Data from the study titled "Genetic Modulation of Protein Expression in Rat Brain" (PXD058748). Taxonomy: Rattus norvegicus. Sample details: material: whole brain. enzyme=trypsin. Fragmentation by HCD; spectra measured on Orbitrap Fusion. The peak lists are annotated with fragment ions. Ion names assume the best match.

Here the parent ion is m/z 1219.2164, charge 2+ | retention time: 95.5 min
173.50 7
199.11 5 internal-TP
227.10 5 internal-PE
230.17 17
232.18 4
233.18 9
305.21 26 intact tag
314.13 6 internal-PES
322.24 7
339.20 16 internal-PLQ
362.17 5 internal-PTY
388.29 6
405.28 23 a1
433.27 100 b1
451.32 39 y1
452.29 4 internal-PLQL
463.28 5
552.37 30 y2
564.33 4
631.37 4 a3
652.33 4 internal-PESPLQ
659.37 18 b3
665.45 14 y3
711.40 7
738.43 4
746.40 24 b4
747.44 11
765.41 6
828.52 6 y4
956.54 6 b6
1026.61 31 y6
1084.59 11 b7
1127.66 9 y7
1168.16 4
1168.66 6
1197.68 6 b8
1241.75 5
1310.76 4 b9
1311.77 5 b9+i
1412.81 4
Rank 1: [TMTpro]-QPESPLQLLTPTYITK[TMTpro]
Probability correct: 99%
Modifications: a TMTpro tag on the N-terminus and a TMTpro tag on K16
Elemental formula: C100[13C]14H187N21[15N]4O32
Mass error: +2.4 ppm
Share of listed intensity explained: 79%
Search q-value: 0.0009
Protein match: Sentrin-specific protease 8 (Senp8, Q5FVJ8)
Protein positions: 182-197
Residues the ladder does not order: P2-E3, P5-L6, P11-T12